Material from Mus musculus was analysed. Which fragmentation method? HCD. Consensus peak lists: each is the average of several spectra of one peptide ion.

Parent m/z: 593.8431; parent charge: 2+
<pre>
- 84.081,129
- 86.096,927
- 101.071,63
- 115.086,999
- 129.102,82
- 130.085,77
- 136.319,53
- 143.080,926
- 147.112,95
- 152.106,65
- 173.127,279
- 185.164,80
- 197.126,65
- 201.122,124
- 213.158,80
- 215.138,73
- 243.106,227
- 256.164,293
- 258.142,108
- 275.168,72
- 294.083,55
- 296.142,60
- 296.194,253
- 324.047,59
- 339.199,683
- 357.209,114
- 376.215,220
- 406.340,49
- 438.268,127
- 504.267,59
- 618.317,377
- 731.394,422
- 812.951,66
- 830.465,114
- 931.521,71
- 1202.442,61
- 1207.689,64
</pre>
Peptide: INEVVKQTQK, 90%
Modified residues: none
Bond coverage: 4 of 9
Order taken from the database: I1-K6
Interpreted peaks:
imm(L/I) 86.096
y3 376.215
imm(K-17) 84.081
y6-18^2 357.209
y2-17 258.142
y1 147.112
y1-18 129.102
y1-17 130.085
y2 275.168
imm(Q) 101.071
y4 504.267